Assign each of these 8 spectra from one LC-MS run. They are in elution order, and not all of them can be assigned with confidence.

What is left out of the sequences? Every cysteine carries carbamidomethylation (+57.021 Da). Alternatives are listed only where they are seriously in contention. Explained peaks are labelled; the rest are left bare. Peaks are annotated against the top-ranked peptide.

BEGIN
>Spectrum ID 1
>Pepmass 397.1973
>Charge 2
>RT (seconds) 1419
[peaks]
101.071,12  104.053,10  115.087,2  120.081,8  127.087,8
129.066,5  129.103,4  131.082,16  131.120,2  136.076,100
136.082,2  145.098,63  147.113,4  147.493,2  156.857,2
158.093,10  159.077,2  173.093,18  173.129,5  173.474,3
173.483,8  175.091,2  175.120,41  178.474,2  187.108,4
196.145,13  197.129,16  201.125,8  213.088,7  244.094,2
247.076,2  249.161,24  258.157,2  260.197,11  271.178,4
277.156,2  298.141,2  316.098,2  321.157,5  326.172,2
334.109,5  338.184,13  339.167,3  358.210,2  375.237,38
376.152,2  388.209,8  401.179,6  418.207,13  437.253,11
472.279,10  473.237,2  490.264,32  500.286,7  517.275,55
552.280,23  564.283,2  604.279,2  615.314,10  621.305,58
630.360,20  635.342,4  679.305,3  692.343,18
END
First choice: not identified
Measured neutral mass: 792.380 Da

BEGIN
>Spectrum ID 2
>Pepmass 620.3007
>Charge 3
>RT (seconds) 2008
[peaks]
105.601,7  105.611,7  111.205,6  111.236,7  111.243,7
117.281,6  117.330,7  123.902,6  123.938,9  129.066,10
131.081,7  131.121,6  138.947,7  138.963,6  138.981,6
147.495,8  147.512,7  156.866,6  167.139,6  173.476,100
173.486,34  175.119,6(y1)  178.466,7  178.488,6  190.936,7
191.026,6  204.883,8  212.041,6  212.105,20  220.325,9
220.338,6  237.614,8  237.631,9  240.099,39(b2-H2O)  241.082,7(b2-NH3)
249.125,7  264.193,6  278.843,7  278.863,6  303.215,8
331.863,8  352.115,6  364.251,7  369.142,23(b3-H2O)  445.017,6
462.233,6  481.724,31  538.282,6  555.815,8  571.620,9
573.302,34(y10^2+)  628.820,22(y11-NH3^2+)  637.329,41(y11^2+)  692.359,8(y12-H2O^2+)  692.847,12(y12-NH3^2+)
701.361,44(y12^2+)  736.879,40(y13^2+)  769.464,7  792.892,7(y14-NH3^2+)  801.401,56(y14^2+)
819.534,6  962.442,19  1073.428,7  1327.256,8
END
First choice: EQEAQQATLEAEEARR
Chance of being right: 90%
Calculated monoisotopic mass: 1857.8817 Da; Matched intensity: 39%; Bond coverage: 6 of 15; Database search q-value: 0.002; Measured neutral mass: 1857.880 Da

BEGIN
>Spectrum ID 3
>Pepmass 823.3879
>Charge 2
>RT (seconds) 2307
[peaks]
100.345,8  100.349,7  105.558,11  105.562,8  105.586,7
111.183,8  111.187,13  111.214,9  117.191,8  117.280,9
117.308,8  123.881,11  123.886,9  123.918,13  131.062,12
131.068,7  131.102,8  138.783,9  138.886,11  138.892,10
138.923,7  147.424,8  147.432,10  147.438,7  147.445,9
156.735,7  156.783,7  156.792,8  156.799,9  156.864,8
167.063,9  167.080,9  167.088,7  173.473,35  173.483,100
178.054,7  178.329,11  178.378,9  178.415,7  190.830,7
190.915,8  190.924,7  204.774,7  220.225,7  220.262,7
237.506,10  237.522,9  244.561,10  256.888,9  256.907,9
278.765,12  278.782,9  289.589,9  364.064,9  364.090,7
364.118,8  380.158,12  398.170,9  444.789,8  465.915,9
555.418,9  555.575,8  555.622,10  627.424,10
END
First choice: none found
Measured neutral mass: 1644.761 Da

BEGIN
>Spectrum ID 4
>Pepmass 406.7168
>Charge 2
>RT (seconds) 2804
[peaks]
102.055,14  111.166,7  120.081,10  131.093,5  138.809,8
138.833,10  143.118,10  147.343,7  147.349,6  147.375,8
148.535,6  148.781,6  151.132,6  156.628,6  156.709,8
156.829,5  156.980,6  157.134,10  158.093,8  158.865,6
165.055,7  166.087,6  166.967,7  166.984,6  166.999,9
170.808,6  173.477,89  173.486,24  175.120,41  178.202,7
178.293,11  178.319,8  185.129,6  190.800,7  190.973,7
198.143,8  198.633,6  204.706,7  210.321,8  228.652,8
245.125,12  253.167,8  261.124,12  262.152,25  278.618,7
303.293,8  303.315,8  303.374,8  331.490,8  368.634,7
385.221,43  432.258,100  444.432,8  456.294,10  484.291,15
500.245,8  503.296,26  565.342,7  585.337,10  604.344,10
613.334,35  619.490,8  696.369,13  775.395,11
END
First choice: none found
Measured neutral mass: 811.419 Da

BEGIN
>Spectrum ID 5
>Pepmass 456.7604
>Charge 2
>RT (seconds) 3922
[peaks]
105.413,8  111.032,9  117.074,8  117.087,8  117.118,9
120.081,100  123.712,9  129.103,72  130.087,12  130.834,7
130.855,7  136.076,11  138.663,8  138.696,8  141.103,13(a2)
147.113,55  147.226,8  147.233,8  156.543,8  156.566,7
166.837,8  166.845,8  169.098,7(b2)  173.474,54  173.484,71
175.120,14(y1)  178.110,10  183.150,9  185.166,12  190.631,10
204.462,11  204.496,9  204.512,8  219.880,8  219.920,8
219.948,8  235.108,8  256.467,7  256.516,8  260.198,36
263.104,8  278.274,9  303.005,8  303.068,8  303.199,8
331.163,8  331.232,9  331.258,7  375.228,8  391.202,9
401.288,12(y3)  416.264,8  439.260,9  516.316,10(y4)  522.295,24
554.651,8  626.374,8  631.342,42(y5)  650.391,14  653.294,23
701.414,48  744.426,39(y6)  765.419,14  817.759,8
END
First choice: APLDDLLR
Chance of being right: 85%
Calculated monoisotopic mass: 911.5076 Da; Matched intensity: 13%; Bond coverage: 5 of 7; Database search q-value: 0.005; Measured neutral mass: 911.506 Da

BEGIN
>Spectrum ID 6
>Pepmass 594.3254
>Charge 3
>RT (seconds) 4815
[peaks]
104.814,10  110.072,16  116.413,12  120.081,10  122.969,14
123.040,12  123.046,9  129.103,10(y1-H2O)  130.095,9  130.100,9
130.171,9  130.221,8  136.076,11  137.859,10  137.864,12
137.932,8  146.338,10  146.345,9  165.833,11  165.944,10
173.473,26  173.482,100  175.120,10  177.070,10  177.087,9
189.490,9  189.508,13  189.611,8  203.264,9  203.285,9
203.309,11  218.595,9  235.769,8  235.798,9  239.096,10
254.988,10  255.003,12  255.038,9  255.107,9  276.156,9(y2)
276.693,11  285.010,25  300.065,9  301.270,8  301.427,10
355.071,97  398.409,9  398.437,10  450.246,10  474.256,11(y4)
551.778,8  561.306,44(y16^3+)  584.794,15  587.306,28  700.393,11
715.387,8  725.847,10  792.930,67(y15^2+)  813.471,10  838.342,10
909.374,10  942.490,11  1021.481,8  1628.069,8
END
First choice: VPGVERPALASVMPTEK
Chance of being right: 35%
Measured neutral mass: 1779.954 Da

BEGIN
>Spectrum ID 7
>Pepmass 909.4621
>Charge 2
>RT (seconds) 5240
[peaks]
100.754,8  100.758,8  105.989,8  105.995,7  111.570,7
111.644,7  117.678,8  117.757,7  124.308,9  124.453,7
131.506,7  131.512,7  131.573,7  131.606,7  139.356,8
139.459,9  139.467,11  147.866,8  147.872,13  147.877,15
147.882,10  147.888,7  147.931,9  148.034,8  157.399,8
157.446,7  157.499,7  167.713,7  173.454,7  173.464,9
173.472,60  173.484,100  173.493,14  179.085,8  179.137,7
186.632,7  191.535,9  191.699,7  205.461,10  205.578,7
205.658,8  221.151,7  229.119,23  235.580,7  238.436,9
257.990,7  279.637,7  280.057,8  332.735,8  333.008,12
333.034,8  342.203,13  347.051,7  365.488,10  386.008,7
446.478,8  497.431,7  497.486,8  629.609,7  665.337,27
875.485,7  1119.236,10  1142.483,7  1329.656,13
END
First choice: none found
Measured neutral mass: 1816.910 Da

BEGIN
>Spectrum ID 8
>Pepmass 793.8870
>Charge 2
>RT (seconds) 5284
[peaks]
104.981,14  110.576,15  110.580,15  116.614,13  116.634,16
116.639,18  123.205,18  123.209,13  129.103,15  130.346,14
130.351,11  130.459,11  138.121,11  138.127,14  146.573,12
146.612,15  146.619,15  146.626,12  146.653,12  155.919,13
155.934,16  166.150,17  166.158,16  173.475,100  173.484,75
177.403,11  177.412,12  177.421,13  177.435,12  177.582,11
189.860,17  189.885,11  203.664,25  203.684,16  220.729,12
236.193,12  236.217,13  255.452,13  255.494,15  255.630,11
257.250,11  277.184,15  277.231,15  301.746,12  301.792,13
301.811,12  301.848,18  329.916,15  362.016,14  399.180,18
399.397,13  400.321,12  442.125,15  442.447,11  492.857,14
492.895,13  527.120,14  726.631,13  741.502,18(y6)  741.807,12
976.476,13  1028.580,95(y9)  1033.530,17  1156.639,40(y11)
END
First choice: EGDEGAGDDLLQLVR
Chance of being right: 60%
Measured neutral mass: 1585.759 Da

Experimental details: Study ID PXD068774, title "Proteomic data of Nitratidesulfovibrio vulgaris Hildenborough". organism=Nitratidesulfovibrio vulgaris str. Hildenborough. Cell pellets freeze-thaw lysed, deoxycholate, DTT/IAA, in-solution trypsin digestion, BSA spike, C18 ziptip desalting; nanoLC C18 120-min gradient, Orbitrap Fusion positive mode, CID MS2 in ion trap, label-free. Sample conditions: strain: Hildenborough DSM 644; material: whole cell pellet; treatment: no sulfamethoxazole; dose: 0 µM; medium: hydrogen, acetate, sulfate; time: day 31, late stationary phase; extract: tryptic digest of crude extract. Peptides were generated by digestion with trypsin. Acquired on Orbitrap Fusion with HCD.